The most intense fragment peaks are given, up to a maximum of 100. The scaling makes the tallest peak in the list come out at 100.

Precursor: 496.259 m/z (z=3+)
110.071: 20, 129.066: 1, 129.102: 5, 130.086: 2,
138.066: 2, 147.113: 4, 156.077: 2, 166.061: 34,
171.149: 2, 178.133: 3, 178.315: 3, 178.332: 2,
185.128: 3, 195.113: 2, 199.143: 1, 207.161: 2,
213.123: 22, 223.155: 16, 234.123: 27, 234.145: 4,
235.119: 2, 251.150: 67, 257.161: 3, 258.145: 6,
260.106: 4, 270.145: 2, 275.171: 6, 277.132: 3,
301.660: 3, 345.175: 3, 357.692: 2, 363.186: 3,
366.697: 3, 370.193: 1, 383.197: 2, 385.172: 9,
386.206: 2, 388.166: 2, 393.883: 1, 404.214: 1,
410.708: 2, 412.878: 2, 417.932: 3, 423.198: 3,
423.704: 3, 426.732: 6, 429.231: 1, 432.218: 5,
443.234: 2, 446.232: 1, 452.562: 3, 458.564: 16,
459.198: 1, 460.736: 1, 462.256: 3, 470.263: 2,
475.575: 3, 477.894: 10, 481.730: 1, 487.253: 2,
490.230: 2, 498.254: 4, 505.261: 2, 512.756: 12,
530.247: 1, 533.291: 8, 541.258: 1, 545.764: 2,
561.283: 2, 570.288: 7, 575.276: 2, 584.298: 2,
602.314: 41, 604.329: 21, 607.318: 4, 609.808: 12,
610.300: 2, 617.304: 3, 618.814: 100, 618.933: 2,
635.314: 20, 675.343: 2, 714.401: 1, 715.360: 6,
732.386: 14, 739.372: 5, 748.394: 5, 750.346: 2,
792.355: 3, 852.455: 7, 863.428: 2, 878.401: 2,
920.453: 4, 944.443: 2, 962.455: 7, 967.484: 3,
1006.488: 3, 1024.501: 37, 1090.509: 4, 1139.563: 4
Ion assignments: -
Plausible peptides: no reliable match

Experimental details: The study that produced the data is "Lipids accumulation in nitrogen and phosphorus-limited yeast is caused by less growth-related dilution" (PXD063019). Species listed for the study: Yarrowia lipolytica and Rhodotorula toruloides. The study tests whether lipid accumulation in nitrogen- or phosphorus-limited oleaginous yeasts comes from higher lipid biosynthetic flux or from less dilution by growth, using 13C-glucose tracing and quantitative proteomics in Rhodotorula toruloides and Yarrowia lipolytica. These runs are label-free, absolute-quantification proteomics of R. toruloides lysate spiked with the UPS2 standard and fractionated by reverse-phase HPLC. Sample conditions: strain: IFO0880; material: cells; method: label-free data-dependent acquisition, Orbitrap Fusion Lumos. Peptides were produced with trypsin as the protease. Note that fragmentation was by HCD.